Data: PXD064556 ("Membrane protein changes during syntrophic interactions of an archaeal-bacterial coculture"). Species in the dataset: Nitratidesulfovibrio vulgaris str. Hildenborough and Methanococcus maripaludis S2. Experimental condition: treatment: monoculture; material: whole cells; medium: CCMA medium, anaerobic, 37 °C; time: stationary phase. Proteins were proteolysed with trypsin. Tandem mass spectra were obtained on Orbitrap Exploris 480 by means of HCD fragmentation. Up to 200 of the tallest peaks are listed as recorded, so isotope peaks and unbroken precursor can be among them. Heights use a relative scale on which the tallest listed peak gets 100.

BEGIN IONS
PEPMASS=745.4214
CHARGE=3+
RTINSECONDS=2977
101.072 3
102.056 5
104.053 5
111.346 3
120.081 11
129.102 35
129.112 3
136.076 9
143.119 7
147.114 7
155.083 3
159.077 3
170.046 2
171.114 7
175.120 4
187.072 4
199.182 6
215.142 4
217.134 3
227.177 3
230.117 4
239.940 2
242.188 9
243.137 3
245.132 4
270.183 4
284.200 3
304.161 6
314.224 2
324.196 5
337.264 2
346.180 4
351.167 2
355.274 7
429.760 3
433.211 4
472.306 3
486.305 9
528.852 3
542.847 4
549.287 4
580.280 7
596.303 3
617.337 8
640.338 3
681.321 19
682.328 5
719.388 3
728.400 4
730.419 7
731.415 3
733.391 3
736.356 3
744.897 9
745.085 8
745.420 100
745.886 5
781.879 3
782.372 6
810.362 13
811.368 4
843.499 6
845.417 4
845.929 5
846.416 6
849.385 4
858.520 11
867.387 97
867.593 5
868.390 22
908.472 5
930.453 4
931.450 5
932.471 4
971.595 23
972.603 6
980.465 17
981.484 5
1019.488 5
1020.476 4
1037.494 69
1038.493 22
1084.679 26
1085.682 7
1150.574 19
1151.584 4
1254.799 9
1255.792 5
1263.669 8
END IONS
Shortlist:
- LKIPFTTGILIGIGETFEER (0.99)
Chemical formula: C104H168N24O30; Error: +2.9 ppm; Share of listed intensity explained: 74%; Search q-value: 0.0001; From protein: 7,8-didemethyl-8-hydroxy-5-deazariboflavin synthase (cofG, Q6LYV9); Position in protein: 169-188; Organism: Methanococcus maripaludis; Precursor neutral mass: 2233.242 Da
Interpreted peaks: imm(E) (102.06); imm(F) (120.08); internal GI-CO (143.12); internal TG (159.08); internal GI (171.11); y1 (175.12); internal GE (187.07); internal IL-CO (199.18); internal PF-CO (217.13); internal IL (227.18); b2 (242.19); internal PF (245.13); internal GIL (284.20); y2 (304.16); b3-H2O (337.26); internal PFT (346.18); b3 (355.27); b8 2+ (429.76); y3 (433.21); b9 2+ (486.31); b10 2+ (542.85); y4 (580.28); internal PFTTGI (617.34); y5 (681.32); y5 13C (682.33); parent 3+ (745.42); y6 (810.36); y6 13C (811.37); y7-H2O (849.39); b8 (858.52); y7 (867.39); y7 13C (868.39); b9 (971.60); b9 13C (972.60); y8 (980.47); y9-H2O (1019.49); y9-NH3 (1020.48); y9 (1037.49); y9 13C (1038.49); b10 (1084.68); b10 13C (1085.68); y10 (1150.57); y10 13C (1151.58); b12 (1254.80); b12 13C (1255.79); y11 (1263.67)